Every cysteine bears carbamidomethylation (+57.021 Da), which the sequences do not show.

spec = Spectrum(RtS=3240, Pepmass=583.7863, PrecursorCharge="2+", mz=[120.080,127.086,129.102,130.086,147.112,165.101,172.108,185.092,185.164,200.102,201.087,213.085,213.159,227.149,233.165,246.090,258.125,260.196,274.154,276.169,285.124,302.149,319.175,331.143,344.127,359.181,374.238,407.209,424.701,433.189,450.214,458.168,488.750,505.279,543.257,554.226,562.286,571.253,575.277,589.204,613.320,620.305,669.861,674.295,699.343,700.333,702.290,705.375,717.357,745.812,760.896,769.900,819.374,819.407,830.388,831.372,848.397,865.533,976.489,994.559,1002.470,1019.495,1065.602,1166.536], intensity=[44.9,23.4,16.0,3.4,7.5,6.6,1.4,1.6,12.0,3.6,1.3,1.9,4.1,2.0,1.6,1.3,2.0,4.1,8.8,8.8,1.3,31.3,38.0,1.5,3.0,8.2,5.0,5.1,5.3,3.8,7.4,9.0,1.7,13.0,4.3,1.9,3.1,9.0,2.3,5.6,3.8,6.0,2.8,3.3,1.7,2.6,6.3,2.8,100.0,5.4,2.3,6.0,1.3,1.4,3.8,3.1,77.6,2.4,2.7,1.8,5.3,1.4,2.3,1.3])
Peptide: FK[+43.0058]MPDMNIK
Probability correct: 90%
Mods: carbamylation on K2; Molecular formula: C51H83N13O14S2; Monoisotopic mass: 1165.5624 Da; Protein: Neuroblast differentiation-associated protein AHNAK (AHNAK, Q09666); Protein positions: 3531-3539; Organism: Homo sapiens; Observed mass: 1165.558 Da; Residues whose order the peaks leave open: none
Annotation: 120.080 [immonium F], 129.102 [y1-H2O+], 130.086 [y1-NH3+], 147.112 [y1+], 185.092 [internal PD-CO], 213.085 [internal PD], 246.090 [internal MN], 260.196 [y2+], 302.149 [b2-NH3+], 319.175 [b2+], 344.127 [internal MPD], 359.181 [y6++], 374.238 [y3+], 424.701 [y7++], 433.189 [b3-NH3+], 450.214 [b3+], 458.168 [internal PDMN], 505.279 [y4+], 571.253 [internal PDMNI], 575.277 [precursor-NH3++], 620.305 [y5+], 699.343 [y6-H2O+], 700.333 [y6-NH3+], 717.357 [y6+], 830.388 [y7-H2O+], 831.372 [y7-NH3+], 848.397 [y7+], 1019.495 [y8+]

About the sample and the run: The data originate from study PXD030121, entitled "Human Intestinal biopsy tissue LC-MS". In terms of species, the sample is from Homo sapiens. Experimental condition: material: colon biopsy tissue; clinical group: severe ulcerative colitis; treatment: none (no infliximab history). Protease for the digest: trypsin. Acquired on Orbitrap Exploris 480 with HCD.